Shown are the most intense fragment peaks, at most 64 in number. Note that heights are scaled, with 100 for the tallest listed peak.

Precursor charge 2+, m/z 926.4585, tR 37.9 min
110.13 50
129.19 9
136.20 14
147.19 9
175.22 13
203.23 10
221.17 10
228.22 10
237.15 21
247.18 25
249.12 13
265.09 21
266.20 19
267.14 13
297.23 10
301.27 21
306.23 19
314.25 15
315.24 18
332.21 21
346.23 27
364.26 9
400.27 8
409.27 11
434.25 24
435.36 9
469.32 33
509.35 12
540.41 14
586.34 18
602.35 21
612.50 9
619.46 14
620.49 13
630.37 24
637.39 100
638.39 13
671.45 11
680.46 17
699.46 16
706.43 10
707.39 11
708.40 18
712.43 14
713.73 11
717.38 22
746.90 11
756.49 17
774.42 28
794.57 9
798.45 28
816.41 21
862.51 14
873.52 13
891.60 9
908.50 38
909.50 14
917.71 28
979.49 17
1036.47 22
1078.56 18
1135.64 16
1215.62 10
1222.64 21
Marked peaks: 637.39 (y6), 110.13 (imm H), 469.32 (y4), 917.71 (precursor-H2O++), 798.45 (b7-H2O), 774.42 (y7), 346.23 (b3-H2O), 247.18 (b2-H2O), 630.37 (b5), 717.38 (b6), 1036.47 (y9), 1222.64 (y11), 265.09 (b2), 602.35 (a5), 816.41 (b7), 237.15 (a2), 332.21 (y3), 1078.56 (b9), 979.49 (b8), 680.46 (y12++), 756.49 (y7-H2O), 1135.64 (y10), 314.25 (y3-H2O), 540.41 (y5), 873.52 (y8), 638.39 (y6 isotope), 1215.62 (b10), 129.19 (y1-H2O), 364.26 (b3), 147.19 (y1), 794.57 (y14++)
Likeliest peptide: YTVEHSVYVHPAHQGK
ID confidence: confident, 99%
Not ruled out: none
Formula: C84H122N24O24
Calculated monoisotopic mass: 1850.9064 Da
Share of listed intensity explained: 60%
Bonds covered: 13 of 15
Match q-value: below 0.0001
Measured neutral mass: 1850.902 Da

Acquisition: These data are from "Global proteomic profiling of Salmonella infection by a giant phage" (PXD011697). Experimental condition: organism: Salmonella enterica serovar Typhimurium; material: cells; medium: M9CA medium with glucose. The enzyme used for digestion was trypsin. Acquisition instrument: Orbitrap Fusion Lumos. The fragment scans are low resolution (about ±0.5 m/z).